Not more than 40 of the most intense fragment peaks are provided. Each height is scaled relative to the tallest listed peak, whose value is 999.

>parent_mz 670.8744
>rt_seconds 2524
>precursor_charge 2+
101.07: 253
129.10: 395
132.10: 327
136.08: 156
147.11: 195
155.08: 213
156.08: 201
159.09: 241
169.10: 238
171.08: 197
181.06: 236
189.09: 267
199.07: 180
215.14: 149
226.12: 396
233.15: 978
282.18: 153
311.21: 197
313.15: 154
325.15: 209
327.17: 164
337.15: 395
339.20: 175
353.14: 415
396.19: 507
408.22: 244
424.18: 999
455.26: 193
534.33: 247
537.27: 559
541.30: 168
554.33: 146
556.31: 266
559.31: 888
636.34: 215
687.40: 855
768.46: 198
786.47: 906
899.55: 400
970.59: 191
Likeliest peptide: ESGPALVKPTQTL
Conf.: very high
Runners-up: none in contention
PTMs: none; Molecular formula: C59H101N15O20; Calculated mass: 1339.7347 Da; Precursor error: -0.4 ppm; Intensity explained: 73%; Backbone bonds with an ion: 8 of 12
Assignments:
y1+	132.10
y2+	233.15
y5+	559.31
y6+	687.40
y7+	786.47
y8+	899.55
y9+	970.59
y10++	534.33
y2-H2O+	215.14
y5-H2O+	541.30
y7-H2O+	768.46
b2-H2O+	199.07
b4-H2O+	353.14
b5-H2O+	424.18
b6-H2O+	537.27
b7-H2O+	636.34
a2+	189.09
GP internal	155.08
PA internal	169.10
GPA internal	226.12
PAL internal	282.18
SGPA internal	313.15
PTQ internal	327.17
GPAL internal	339.20
KPTQ internal	455.26
Q immonium	101.07

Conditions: The sample derives from Homo sapiens. Sample details: material: serum antibodies; extract: desmoglein affinity-purified (bound) fraction; method: LC-MS/MS, Q Exactive Plus. The fragmentation method was HCD.